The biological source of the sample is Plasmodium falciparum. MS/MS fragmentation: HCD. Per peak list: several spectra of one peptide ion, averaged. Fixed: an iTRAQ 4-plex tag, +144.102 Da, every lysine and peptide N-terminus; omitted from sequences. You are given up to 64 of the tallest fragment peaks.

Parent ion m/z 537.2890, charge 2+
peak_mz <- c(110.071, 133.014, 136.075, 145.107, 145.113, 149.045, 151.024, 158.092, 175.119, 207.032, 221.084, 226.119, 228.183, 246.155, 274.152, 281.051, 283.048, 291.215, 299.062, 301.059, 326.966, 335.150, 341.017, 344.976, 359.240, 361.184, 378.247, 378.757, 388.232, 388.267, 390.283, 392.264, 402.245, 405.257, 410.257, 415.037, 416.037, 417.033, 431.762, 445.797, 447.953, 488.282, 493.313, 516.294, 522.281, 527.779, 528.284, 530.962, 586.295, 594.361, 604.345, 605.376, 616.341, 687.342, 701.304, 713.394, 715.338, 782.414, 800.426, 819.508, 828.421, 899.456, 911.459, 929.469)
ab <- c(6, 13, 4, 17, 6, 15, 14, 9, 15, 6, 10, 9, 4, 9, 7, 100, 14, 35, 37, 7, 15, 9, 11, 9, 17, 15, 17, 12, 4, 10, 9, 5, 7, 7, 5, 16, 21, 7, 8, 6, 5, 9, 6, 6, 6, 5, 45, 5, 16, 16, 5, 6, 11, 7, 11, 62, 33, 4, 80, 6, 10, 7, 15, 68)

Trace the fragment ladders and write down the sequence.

A precursor at m/z 537.2890 with charge 2+ means a neutral mass of 1072.563 Da.

From a start of water plus a proton (19.018), the y ions read from the C-terminal end:
y1 175.119: +156.101 = R
y2 246.155: +71.036 = A
y3 359.240: +113.085 = L/I
y4 488.282: +129.042 = E
y5 616.341: +128.059 = Q
y6 713.394: +97.053 = P
y7 800.426: +87.032 = S
Gap between the last y ion and the whole peptide (MH+): 273.14 = E with the terminal +144.10

b ions, from the N-terminus, starting at a proton (1.007):
b1 274.152: +273.145 = E with the terminal +144.10
b2 361.184: +87.032 = S
b4 586.295: +225.111 = a gap that may be P + Q (this step gives no order)
b5 715.338: +129.043 = E
b6 828.421: +113.083 = L/I
b7 899.456: +71.035 = A
Delta (MH+ - H2O - last b): 156.10 = R

Sequence matched: ESPQEIAR (theoretical mass 1072.563 Da). Caveat: nothing in these steps tells L from I.

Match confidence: near certain
Assignments: y1 175.119, y2 246.155, y3 359.240, y4 488.282, y5 616.341, y6 713.394, y7 800.426, b1 274.152, b2 361.184, b4 586.295, b5 715.338, b6 828.421, b7 899.456, y1-NH3 158.092, y7-H2O 782.414, a5 687.342, parent-H2O(2+) 528.284, whole tag 145.107